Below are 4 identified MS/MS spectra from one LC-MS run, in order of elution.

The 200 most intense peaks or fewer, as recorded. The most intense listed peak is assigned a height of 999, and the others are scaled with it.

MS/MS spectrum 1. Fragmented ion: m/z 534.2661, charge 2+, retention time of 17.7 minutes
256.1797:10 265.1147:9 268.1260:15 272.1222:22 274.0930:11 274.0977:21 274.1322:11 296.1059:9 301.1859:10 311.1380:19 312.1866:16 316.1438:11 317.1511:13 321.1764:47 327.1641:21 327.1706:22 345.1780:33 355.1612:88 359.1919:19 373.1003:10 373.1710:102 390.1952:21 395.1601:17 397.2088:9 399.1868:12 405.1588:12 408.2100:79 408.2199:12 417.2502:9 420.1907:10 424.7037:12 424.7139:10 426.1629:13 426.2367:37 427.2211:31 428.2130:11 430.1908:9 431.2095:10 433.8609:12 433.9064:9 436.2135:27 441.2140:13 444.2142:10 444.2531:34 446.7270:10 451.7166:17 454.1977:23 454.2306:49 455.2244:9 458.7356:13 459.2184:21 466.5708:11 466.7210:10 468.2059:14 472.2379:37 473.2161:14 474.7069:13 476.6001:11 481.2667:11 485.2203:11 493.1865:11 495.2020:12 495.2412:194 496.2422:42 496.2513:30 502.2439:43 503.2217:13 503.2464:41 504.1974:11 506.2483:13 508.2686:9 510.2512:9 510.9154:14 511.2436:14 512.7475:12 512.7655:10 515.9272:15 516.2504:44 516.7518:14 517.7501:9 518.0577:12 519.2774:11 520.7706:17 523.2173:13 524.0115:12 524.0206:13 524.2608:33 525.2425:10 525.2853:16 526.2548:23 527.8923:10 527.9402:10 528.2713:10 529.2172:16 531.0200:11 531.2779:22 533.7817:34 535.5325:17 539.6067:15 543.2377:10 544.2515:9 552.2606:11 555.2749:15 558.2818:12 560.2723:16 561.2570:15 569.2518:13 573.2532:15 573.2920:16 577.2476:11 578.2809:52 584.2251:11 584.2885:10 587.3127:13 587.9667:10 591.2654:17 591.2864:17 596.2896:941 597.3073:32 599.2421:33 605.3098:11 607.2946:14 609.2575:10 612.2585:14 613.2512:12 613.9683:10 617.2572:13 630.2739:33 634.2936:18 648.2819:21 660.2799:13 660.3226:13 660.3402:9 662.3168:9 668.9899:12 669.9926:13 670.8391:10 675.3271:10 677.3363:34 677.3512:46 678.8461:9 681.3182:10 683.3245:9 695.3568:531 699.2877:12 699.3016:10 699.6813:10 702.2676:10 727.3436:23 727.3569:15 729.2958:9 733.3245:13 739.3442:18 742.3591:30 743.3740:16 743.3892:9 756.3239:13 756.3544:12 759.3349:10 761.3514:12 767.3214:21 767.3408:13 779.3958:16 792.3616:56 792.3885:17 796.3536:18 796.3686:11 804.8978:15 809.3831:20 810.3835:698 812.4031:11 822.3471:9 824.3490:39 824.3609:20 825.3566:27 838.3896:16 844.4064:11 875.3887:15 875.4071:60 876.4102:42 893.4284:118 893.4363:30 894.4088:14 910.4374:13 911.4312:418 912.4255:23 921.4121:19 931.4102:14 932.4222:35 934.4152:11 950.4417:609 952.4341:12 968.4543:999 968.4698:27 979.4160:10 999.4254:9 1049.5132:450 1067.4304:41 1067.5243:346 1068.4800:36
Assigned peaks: 321.1764: y3, 345.1780: a4, 355.1612: b4-H2O, 373.1710: b4, 390.1952: y4-H2O, 408.2100: y4, 454.2306: b5-H2O, 472.2379: b5, 495.2412: y5, 496.2422: y5 M+1, 555.2749: b6-H2O, 573.2920: b6, 578.2809: y6-H2O, 596.2896: y6, 660.3226: b7, 677.3512: y7-H2O, 695.3568: y7, 810.3835: y8, 893.4284: y9-H2O, 894.4088: y9-NH3, 911.4312: y9, 921.4121: b10, 950.4417: y10-H2O, 968.4543: y10, 1067.5243: precursor
Proposed peptide: VGTDVTSSSSK [near certain]
Elemental formula: C42H74N12O20 | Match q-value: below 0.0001 | Precursor neutral mass: 1066.518 Da | Stretches of unproven order: none

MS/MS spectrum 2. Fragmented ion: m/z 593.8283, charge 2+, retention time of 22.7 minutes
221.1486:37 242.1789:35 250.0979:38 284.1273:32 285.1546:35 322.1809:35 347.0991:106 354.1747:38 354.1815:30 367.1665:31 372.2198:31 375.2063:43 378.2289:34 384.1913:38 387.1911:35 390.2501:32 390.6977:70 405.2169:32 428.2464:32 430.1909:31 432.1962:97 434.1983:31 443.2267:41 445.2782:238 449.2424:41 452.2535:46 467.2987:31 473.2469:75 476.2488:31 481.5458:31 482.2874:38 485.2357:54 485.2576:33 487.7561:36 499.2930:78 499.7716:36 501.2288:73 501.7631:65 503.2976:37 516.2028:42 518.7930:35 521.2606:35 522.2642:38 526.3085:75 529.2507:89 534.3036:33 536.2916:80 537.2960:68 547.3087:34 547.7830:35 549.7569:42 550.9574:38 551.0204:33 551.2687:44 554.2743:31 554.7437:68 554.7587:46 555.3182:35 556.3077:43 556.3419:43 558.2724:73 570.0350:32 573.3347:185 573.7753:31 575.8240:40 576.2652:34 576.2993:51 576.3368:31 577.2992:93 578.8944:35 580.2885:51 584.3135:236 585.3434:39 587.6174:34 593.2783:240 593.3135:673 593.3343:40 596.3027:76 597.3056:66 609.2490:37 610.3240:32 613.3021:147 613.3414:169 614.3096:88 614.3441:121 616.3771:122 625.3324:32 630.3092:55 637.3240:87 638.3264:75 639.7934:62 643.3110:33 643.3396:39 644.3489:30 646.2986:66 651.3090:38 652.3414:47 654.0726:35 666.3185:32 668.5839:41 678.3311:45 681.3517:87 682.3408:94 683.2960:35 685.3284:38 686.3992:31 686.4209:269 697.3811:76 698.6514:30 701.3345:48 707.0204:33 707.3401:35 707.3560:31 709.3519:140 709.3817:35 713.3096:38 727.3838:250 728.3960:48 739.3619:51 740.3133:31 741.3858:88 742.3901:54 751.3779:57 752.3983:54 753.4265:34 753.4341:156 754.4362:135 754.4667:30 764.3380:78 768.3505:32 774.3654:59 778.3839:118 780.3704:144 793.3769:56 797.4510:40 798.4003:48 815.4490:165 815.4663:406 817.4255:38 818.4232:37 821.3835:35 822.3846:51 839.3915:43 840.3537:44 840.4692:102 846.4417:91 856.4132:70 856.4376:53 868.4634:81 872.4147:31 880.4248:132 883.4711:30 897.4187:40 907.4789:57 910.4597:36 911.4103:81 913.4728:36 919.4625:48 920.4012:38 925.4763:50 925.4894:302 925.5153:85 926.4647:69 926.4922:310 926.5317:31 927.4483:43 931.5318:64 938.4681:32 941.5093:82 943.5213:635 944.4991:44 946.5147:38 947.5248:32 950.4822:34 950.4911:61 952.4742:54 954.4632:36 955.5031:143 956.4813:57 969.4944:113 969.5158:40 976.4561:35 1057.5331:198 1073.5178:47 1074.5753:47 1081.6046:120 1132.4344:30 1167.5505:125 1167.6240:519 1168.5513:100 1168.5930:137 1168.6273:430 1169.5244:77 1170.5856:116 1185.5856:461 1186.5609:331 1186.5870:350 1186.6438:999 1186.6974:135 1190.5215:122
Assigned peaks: 354.1747: b3-H2O, 428.2464: y4-NH3, 445.2782: y4, 476.2488: b8-H2O(2+), 485.2357: internal-ELQN, 485.2576: b8(2+), 501.2288: b4, 556.3077: y5-NH3, 573.3347: y5, 596.3027: b5-H2O, 686.4209: y6, 797.4510: y7-H2O, 815.4663: y7, 839.3915: b7-NH3, 856.4132: b7, 925.5153: y8-H2O, 926.4922: y8-NH3, 941.5093: a8, 943.5213: y8, 952.4742: b8-NH3, 969.4944: b8, 1186.6438: precursor
Proposed peptide: DKQELQNIAK [near certain]
Elemental formula: C50H87N15O18 | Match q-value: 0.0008 | Precursor neutral mass: 1185.642 Da | Stretches of unproven order: D1-K2, A9-K10

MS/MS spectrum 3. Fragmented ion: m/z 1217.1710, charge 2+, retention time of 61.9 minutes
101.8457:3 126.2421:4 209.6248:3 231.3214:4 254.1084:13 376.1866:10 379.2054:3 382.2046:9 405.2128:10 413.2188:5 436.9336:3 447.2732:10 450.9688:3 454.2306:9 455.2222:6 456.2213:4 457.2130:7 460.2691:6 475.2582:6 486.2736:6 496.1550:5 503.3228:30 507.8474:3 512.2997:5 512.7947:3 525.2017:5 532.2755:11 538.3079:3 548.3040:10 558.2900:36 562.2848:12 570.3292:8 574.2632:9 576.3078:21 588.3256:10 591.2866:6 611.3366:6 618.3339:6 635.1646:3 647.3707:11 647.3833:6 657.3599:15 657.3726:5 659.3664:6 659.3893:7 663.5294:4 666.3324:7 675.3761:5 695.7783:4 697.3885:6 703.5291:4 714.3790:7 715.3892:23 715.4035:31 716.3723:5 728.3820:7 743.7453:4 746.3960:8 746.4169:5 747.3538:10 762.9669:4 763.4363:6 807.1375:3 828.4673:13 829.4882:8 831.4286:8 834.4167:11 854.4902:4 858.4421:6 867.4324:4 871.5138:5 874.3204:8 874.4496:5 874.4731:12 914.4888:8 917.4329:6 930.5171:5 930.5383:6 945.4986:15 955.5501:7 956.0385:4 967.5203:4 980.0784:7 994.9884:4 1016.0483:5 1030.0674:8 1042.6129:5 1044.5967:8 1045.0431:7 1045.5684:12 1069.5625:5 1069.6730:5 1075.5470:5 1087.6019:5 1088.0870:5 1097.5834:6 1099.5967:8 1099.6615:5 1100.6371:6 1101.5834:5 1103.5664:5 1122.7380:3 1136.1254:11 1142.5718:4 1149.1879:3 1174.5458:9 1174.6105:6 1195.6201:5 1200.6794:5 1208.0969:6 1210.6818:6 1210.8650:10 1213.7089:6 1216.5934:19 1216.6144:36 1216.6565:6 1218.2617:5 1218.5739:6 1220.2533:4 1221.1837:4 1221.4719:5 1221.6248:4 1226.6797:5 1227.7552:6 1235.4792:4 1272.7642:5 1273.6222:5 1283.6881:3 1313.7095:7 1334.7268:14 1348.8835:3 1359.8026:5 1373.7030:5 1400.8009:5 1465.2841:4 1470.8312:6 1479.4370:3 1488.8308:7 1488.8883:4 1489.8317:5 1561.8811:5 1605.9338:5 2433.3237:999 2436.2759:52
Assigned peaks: 376.1866: b3, 475.2582: b4, 503.3228: y4, 558.2900: b5-H2O, 576.3078: b5, 647.3833: a6, 657.3599: b6-H2O, 675.3761: b6, 697.3885: y6-H2O, 715.4035: y6, 746.4169: b7, 874.4731: b8, 1030.0674: b19(2+), 1042.6129: y9, 1221.6248: b11, 1359.8026: y12, 1470.8312: y13-H2O, 1488.8308: y13, 1489.8317: y13 M+1
Proposed peptide: FIDVTVAQAEFLGLTIPDKDLK [very likely]
Elemental formula: C113H181N25O34 | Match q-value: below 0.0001 | Precursor neutral mass: 2432.327 Da | Stretches of unproven order: F1-D3, L12-G13, L14-I16, P17-D18, D20-K22

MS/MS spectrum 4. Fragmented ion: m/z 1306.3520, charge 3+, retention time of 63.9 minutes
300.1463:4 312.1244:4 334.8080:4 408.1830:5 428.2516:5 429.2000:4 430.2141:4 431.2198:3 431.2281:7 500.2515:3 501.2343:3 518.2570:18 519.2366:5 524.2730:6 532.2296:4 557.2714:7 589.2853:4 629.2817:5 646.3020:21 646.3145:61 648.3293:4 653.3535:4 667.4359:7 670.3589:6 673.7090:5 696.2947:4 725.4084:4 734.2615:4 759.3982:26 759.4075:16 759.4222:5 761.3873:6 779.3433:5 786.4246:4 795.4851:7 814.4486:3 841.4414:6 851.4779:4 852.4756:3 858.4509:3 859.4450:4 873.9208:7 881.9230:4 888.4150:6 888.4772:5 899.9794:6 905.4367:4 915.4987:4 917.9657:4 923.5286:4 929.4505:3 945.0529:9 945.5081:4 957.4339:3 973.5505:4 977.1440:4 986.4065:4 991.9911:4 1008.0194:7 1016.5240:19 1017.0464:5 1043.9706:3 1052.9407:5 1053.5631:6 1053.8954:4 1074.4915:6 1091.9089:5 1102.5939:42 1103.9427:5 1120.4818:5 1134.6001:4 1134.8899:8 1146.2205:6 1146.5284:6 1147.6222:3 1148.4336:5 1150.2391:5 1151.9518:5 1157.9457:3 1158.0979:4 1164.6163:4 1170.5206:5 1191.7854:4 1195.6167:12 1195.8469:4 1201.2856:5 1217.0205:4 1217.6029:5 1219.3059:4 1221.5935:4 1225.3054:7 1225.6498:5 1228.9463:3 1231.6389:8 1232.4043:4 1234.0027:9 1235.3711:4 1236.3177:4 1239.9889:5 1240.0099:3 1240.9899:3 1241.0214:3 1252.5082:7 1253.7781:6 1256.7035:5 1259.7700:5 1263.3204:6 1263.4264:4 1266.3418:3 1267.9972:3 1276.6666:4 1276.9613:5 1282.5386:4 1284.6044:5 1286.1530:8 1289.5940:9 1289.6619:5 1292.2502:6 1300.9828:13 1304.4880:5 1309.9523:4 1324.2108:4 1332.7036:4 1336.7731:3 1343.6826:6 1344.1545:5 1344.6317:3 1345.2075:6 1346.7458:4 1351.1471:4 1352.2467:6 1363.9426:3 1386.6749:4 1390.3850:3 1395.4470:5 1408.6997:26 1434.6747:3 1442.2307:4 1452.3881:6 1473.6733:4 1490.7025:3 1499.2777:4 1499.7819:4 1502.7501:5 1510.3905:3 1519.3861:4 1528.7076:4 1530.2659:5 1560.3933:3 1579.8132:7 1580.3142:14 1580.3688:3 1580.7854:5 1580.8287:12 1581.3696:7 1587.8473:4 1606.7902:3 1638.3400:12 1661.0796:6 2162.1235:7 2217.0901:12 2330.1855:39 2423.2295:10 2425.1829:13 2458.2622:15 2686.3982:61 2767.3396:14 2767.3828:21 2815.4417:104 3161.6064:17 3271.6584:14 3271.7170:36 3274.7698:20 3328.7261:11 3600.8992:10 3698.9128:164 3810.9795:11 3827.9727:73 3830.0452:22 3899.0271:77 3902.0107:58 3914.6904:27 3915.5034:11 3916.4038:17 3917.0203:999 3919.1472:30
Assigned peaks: 428.2516: internal-GEIK, 431.2281: y4, 500.2515: y5-H2O, 501.2343: y5-NH3, 518.2570: y5, 589.2853: y6, 629.2817: y7-NH3, 646.3145: y7, 759.3982: y8, 795.4851: b7, 841.4414: y9-NH3, 1102.5939: y11, 1231.6389: y12, 1530.2659: b26(2+), 1579.8132: b27(2+), 1580.3142: b27(2+) M+1, 1580.8287: b27(2+) M+2, 1587.8473: y15, 2162.1235: y20, 2217.0901: b19, 2330.1855: b20, 2458.2622: b21, 2686.3982: b23, 2767.3396: y25, 2815.4417: b24, 3271.7170: b28, 3328.7261: b29, 3810.9795: b34-NH3, 3827.9727: b34, 3917.0203: precursor
Proposed peptide: RVLNALQQNIANYEQQFGEIKEVEPFVLGASNVQA [very likely]
Elemental formula: C174H274N48O55 | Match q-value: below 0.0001 | Precursor neutral mass: 3916.034 Da | Stretches of unproven order: R1-Q7, Q8-I10, A11-Q15, Q16-E19, E22-V23, P25-F26, N32-Q34

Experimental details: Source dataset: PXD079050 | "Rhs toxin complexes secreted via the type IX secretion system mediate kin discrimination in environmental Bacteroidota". The sample comes from Chryseobacterium nematophagum. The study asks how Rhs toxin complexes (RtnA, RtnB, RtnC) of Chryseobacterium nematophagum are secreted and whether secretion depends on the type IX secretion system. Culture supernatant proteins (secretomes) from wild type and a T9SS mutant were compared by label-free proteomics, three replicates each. Sample conditions: material: culture supernatant (secreted proteins); time: overnight culture; extract: TCA precipitation. For digestion, trypsin was used. Spectra from timsTOF HT.